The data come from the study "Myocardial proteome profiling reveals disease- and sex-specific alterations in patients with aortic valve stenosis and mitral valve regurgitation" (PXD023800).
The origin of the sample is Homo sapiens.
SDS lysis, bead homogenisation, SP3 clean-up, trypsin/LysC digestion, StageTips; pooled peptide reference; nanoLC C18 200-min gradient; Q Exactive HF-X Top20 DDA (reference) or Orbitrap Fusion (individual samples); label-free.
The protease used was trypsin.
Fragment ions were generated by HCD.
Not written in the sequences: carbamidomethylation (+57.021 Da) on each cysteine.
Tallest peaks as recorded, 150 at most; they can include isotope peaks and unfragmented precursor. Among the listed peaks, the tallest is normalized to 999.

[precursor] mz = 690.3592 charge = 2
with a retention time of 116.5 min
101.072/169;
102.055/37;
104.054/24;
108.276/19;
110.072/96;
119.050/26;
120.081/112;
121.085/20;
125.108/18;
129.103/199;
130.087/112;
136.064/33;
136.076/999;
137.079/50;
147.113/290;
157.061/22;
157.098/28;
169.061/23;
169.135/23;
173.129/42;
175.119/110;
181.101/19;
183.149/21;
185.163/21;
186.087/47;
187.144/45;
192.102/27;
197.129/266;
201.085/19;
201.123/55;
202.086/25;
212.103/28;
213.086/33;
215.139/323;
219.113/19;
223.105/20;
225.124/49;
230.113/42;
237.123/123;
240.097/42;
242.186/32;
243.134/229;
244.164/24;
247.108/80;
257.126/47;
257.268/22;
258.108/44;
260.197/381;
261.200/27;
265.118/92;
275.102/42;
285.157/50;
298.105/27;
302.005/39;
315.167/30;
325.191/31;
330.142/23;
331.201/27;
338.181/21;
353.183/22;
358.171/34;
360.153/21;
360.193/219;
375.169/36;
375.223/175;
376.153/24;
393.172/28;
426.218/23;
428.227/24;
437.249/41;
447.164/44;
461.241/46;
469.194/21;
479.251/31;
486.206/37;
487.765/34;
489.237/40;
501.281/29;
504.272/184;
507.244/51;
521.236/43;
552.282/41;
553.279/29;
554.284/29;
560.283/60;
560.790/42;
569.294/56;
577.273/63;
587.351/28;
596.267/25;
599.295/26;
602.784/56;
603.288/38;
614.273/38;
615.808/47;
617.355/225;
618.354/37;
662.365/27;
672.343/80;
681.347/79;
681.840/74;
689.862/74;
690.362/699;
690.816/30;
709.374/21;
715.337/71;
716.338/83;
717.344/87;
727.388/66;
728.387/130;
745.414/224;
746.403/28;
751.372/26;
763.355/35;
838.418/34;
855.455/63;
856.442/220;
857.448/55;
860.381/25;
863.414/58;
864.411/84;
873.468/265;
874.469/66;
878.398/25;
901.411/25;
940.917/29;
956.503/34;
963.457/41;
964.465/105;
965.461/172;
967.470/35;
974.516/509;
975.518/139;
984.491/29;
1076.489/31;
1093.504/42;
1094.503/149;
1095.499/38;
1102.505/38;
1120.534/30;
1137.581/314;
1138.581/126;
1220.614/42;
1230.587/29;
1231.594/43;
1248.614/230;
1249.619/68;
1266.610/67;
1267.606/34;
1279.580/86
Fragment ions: 147.113: y1 +K; 260.197: y2 +L; 375.223: y3 +D; 504.272: y4 +E; 617.355: y5 +L; 745.414: y6 +Q; 873.468: y7 +Q; 974.516: y8 +T; 487.765: y8^2; 1137.581: y9 +Y; 569.294: y9^2; 243.134: b2 +[+27.9949]-LT; 507.244: b4 +YT; 763.355: b6 +QQ; 1120.534: b9 +LED; 129.103: y1-18; 130.087: y1-17; 242.186: y2-18; 727.388: y6-18; 728.387: y6-17; 855.455: y7-18; 856.442: y7-17; 428.227: y7-18^2; 956.503: y8-18; 479.251: y8-17^2; 560.283: y9-18^2; 1220.614: y10-18; 225.124: b2-18; 489.237: b4-18; 1102.505: b9-18; 215.139: a2; 681.347: precursor-18^2; 681.840: precursor-17^2; 690.362: precursor^2; 212.103: int(TQ-18); 230.113: int(TQ); 237.123: int(TY-28); 247.108: int(TY-18); 257.126: int(QQ); 265.118: int(TY); 358.171: int(TQQ); 521.236: int(YTQQ); 101.072: Q immonium; 102.055: E immonium; 136.076: Y immonium; 137.079: Y immonium isotope; 261.200: y2 isotope; 560.790: y9-18^2 isotope; 618.354: y5 isotope; 857.448: y7-17 isotope; 874.469: y7 isotope; 975.518: y8 isotope; 1138.581: y9 isotope
Putative peptide: [+27.9949]-LTYTQQLEDLK
Match probability: 50%
Other possibilities: LT[+27.9949]YTQQLEDLK - 40%
The site of the modification is ambiguous.
Protein match: Myosin-7 (MYH7, P12883)
Residues: 1306-1316
Protein's organism: Homo sapiens
Measured neutral mass: 1378.704 Da